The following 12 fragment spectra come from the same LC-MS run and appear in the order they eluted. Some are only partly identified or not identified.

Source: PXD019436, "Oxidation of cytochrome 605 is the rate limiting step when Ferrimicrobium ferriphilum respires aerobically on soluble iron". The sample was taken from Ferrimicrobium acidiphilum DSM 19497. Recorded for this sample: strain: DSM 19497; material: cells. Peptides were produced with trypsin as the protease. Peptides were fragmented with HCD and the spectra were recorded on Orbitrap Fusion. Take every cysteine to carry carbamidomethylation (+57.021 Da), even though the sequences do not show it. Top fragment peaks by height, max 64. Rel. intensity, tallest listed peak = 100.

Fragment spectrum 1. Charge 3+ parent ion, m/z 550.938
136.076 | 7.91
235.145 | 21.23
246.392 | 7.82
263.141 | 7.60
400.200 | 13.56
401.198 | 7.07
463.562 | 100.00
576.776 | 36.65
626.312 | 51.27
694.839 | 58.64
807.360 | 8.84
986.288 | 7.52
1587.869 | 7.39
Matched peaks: imm. Y at 136.076, a2 at 235.145, b2 at 263.141, b3 at 400.200, y12^3+ at 463.562, y10^2+ at 576.776, y11^2+ at 626.312, y12^2+ at 694.839
Best match: YVHVNAASSDRFER
Est. probability: 0.60

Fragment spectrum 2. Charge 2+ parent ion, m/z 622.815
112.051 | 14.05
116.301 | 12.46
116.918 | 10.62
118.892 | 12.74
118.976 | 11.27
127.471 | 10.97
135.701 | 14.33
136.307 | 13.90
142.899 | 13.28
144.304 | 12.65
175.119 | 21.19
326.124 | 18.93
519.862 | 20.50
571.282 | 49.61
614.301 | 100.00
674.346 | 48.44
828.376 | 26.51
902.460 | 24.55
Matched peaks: y1 at 175.119, b5 at 571.282, parent-NH3^2+ at 614.301, y5 at 674.346, b7 at 828.376, y7 at 902.460
Best match: RADLN[Deamidated]QELER
Est. probability: 0.80

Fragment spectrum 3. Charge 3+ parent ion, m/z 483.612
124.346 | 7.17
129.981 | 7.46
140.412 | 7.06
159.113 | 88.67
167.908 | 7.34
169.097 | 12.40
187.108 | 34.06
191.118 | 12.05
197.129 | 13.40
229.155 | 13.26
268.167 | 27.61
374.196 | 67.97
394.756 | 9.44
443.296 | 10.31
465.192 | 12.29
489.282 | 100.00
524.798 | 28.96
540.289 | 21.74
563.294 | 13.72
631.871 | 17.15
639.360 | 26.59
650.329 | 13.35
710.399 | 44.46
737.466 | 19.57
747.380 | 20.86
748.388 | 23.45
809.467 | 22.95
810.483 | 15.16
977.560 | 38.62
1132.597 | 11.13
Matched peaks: a2 at 159.113, b2-H2O at 169.097, b2 at 187.108, internal PAV at 268.167, y10^2+ at 489.282, y11^2+ at 524.798, y5 at 540.289, y13^2+ at 631.871, y6 at 639.360, y7 at 710.399, y8 at 809.467, b9 at 810.483, y10 at 977.560, y12-NH3 at 1132.597
Best match: SVLTAPAVAVGQAHK
Est. probability: 0.99

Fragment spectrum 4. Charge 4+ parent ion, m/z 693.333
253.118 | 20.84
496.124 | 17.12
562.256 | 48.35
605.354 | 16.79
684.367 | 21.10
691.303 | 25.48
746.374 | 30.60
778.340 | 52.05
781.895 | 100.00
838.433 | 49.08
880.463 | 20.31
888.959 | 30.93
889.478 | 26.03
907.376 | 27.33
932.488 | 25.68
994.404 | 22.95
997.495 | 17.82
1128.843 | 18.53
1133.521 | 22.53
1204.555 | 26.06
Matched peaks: y6 at 562.256, y7 at 691.303, b14^2+ at 746.374, y8 at 778.340, b15^2+ at 781.895, b16^2+ at 838.433, b17^2+ at 888.959, y9 at 907.376, y10 at 994.404
Best match: KVYTLTDAGRGEAEALTSESQ[Deamidated]SDAGGR
Est. probability: 0.90

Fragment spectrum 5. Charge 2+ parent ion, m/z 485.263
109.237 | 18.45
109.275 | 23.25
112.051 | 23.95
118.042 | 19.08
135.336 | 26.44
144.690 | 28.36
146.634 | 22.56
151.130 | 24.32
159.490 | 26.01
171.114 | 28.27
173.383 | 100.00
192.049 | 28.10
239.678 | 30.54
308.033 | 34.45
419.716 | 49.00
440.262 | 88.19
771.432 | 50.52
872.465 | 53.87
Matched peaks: a2 at 171.114, y4 at 440.262, y7 at 771.432, y8 at 872.465
Best match: PTALM[Oxidation]PAPR
Est. probability: 0.60

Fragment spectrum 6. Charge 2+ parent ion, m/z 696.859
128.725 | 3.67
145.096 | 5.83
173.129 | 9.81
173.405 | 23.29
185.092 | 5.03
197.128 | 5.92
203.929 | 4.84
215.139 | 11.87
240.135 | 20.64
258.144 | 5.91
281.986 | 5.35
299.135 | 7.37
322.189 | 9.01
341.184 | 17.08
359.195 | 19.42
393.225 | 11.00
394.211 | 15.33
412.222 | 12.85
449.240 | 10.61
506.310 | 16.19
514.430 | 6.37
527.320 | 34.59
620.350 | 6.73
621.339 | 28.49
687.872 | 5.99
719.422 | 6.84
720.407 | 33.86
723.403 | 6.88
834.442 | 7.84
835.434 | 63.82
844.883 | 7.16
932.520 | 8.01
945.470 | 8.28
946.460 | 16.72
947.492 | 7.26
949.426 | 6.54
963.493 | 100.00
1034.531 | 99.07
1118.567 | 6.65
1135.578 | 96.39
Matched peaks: internal IT-H2O at 197.128, internal IT at 215.139, b3-H2O at 240.135, b3 at 258.144, y2 at 322.189, b4-H2O at 341.184, b4 at 359.195, y3 at 393.225, b5-H2O at 412.222, y4 at 506.310, y5 at 621.339, y6 at 720.407, y7 at 835.434, y8-NH3 at 946.460, y8 at 963.493, y9 at 1034.531, y10 at 1135.578
Best match: GSITAQDVN[Deamidated]LAFR
Est. probability: 0.98

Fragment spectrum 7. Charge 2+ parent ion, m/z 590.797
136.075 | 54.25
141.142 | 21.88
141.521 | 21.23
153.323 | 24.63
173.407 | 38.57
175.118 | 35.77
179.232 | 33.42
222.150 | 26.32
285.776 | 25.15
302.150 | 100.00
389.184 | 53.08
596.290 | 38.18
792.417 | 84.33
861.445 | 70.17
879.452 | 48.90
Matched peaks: y2 at 302.150, y3 at 389.184, b6 at 596.290, b8 at 792.417, b9-H2O at 861.445, b9 at 879.452
Best match: TSGGRHPVSPW
Est. probability: 0.75

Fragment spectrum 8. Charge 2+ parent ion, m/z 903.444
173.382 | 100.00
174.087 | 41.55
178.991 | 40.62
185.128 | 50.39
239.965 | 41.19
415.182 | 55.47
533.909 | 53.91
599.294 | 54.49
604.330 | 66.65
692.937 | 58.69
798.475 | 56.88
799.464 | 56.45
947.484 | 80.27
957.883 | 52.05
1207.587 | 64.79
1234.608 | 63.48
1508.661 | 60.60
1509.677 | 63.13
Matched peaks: b2 at 185.128, internal AIDD at 415.182, b6 at 599.294, y5 at 604.330, y8 at 947.484, y10 at 1207.587, y13 at 1508.661
Best match: LAIDDALM[Oxidation]N[Deamidated]EVSEIQK
Est. probability: 0.75

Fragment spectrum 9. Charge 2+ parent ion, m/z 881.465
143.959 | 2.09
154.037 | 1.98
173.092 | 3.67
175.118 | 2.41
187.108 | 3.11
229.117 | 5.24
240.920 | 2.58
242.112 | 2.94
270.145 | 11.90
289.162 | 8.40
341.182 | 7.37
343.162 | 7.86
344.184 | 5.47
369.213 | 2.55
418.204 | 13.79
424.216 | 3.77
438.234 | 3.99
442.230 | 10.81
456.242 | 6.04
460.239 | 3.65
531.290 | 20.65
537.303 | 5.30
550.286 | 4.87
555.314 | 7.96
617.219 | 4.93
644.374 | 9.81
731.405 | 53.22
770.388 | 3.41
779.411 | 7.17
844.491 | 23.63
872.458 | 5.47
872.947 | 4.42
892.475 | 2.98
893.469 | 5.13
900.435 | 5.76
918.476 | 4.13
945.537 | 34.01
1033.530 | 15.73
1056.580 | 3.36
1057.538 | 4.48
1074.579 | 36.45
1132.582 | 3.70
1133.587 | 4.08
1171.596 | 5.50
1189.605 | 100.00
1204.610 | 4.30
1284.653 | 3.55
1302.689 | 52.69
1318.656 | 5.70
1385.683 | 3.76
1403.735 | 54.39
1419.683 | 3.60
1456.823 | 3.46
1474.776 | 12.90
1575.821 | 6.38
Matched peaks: internal TA at 173.092, y1 at 175.118, b2 at 187.108, internal LN[Deamidated] at 229.117, b3-H2O at 270.145, y2 at 289.162, b4-H2O at 341.182, internal ETI at 344.184, y3 at 418.204, b5-H2O at 442.230, b5 at 460.239, y4 at 531.290, b6-H2O at 555.314, y5 at 644.374, y6 at 731.405, y14-H2O^2+ at 779.411, y7 at 844.491, parent-H2O^2+ at 872.458, parent-NH3^2+ at 872.947, b9-H2O at 900.435, y8 at 945.537, y9 at 1074.579, y10-H2O at 1171.596, y10 at 1189.605, y11 at 1302.689, y12 at 1403.735, y13 at 1474.776, y14 at 1575.821
Best match: VSTATLN[Deamidated]ETISIIQ[Deamidated]NR
Est. probability: 0.95

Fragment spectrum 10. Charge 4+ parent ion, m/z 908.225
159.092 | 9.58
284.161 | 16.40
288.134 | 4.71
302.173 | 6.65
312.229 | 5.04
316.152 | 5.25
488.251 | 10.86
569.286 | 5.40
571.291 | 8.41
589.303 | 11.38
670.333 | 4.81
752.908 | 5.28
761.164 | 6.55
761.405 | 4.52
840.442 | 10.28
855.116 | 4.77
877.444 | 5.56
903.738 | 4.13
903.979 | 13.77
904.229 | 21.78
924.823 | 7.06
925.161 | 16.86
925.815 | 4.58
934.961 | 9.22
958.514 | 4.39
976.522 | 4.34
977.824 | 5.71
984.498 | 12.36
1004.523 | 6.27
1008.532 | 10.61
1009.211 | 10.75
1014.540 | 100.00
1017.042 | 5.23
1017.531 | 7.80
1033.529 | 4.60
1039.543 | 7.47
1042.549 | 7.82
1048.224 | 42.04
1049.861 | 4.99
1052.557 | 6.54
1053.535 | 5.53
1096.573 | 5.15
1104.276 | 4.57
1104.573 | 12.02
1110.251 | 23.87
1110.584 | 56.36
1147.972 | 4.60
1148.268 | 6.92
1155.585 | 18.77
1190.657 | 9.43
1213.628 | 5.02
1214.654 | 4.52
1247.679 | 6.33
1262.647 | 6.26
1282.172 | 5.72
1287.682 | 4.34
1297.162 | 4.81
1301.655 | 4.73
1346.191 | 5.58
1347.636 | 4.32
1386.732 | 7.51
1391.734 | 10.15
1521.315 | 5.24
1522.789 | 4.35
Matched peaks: imm. W at 159.092, b3-H2O at 284.161, internal WT at 288.134, b3 at 302.173, b4 at 488.251, y5 at 569.286, b5-H2O at 571.291, b5 at 589.303, y6 at 670.333, y8 at 840.442, parent-H2O^4+ at 903.738, parent-NH3^4+ at 903.979, parent-NH3^4+ 13C at 904.229, y26^3+ at 924.823, y26^3+ 13C at 925.161, y27^3+ at 958.514, b19^2+ at 976.522, y29^3+ at 1014.540, y20^2+ at 1039.543, y30^3+ at 1048.224, y31^3+ at 1110.251, b21-NH3^2+ at 1110.584, b25^2+ at 1346.191, y26^2+ at 1386.732, y29^2+ at 1521.315, b29-NH3^2+ at 1522.789
Best match: STIWTPATPLHYALATGGLREQ[Deamidated]PEVVGITMGPHK
Est. probability: 0.40

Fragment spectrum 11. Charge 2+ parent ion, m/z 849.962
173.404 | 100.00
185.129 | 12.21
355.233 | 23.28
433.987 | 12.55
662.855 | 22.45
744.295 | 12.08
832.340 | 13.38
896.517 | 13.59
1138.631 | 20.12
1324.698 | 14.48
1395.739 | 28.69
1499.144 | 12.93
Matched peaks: b3 at 355.233, b8 at 896.517, b10 at 1138.631, b12 at 1324.698, b13 at 1395.739
Best match: QLLIIAEDLEGEALAT
Est. probability: 0.90

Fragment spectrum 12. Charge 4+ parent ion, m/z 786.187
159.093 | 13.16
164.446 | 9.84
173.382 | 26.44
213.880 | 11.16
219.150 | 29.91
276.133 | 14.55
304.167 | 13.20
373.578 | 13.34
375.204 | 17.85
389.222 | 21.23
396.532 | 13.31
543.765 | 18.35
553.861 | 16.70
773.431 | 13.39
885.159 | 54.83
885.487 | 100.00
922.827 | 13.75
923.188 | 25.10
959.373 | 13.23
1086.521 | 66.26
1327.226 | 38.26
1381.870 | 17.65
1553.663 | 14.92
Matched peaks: imm. W at 159.093, a2 at 219.150, b3 at 304.167, b4 at 375.204, internal FGAI at 389.222, y8^2+ at 543.765, y22^3+ at 885.159, y22^3+ 13C at 885.487, y8 at 1086.521, y22^2+ at 1327.226
Best match: VFGAIPGSLIVGRVILIYWPLSHWHYF via the M+1 peak
Est. probability: 0.60